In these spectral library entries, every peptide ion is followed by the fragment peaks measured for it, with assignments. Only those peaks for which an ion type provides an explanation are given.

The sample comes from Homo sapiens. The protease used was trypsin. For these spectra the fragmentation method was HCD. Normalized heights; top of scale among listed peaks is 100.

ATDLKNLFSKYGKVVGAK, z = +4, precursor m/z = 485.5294
136.075 100 Y immonium
145.097 42 a(2)
147.112 83 y(1)
155.081 19 b(2)-H2O
173.092 23 b(2)
200.139 27 y(2)-H2O
201.123 40 y(2)-NH3
216.134 30 internal-SK
218.150 21 y(2)
242.185 16 internal-LK
275.171 52 y(3)
288.118 16 b(3)
374.240 42 y(4)
473.306 15 y(5)
475.294 15 y(9)++
518.809 15 y(10)++
592.346 24 y(11)++
643.341 15 b(6)
658.422 36 y(7)
705.904 30 y(13)++
769.954 26 y(14)++
821.483 47 y(8)
Match probability: 99%